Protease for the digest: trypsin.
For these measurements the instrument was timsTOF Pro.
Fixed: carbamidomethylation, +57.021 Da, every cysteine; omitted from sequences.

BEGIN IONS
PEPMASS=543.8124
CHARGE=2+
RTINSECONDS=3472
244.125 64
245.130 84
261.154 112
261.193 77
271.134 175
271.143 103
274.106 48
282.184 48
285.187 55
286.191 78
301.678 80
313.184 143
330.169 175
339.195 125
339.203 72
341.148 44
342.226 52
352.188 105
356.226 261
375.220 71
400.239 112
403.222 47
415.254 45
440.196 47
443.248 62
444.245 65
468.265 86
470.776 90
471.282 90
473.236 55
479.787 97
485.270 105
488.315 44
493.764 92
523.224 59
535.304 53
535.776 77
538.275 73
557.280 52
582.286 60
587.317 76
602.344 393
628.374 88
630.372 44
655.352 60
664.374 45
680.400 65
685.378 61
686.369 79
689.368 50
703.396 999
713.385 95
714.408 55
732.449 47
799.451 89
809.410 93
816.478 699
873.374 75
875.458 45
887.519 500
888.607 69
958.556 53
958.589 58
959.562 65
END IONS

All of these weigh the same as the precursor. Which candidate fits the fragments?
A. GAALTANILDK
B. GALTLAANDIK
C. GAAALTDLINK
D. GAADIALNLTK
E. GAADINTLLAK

Option C.

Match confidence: secure, 99%
Interpreted peaks: 703.396 [y6] | 816.478 [y7] | 887.519 [y8] | 602.344 [y5] | 356.226 [y3-18] | 261.154 [y2] | 485.270 [b6] | 271.143 [b4] | 479.787 [y9^2] | 713.385 [b8] | 470.776 [y9-18^2] | 471.282 [y9-18^2+i] | 799.451 [y7-17] | 301.678 [y5^2] | 686.369 [y6-17] | 244.125 [y2-17] | 443.248 [internal-LTDL] | 685.378 [y6-18] | 582.286 [b7-18] | 535.304 [precursor-17^2] | 958.556 [y9]